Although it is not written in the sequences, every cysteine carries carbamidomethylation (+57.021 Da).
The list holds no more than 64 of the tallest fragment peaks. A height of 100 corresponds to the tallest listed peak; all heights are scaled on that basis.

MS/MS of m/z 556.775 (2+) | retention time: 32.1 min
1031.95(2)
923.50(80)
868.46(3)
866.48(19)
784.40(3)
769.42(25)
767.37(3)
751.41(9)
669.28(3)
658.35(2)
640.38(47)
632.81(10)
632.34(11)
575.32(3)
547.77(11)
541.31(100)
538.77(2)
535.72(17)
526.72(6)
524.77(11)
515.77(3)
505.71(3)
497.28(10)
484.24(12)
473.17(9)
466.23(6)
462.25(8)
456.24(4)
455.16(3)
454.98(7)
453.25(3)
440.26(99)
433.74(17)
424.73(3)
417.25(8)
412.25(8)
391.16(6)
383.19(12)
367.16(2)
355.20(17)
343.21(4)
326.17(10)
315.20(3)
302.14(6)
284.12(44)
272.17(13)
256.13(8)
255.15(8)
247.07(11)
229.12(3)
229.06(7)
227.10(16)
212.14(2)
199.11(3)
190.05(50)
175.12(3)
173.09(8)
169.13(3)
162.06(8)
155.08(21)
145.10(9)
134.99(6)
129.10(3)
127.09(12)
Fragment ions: 175.12 (y(1) +R), 272.17 (y(2) +P), 343.21 (y(3) +A), 440.26 (y(4) +P), 541.31 (y(5) +T), 640.38 (y(6) +V), 769.42 (y(7) +E), 866.48 (y(8) +P), 433.74 (y(8)(2+)), 923.50 (y(9) +G), 462.25 (y(9)(2+)), 190.05 (b(1) +(+42.01)-M(+15.99)), 247.07 (b(2) +G), 473.17 (b(4) +PE), 255.15 (y(2)-17), 751.41 (y(7)-18), 424.73 (y(8)-18(2+)), 453.25 (y(9)-18(2+)), 229.06 (b(2)-18), 455.16 (b(4)-18), 162.06 (a(1)), 524.77 (prec-64(2+)), 547.77 (prec-18(2+)), 127.09 (internal GP-28), 155.08 (internal GP), 199.11 (internal TP), 227.10 (internal PE), 229.12 (internal EV), 284.12 (internal GPE), 326.17 (internal PEV), 383.19 (internal GPEV)
Suggested sequence: (+42.01)-M(+15.99)GPEVTPAPR, probability 0.99
Molecular formula: C47H77N13O16S
Monoisotopic mass: 1111.5332 Da
Explained intensity: 77%
Species: Homo sapiens
Neutral mass: 1111.535 Da

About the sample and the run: The sample was obtained from Homo sapiens. The peptide ions were fragmented by HCD.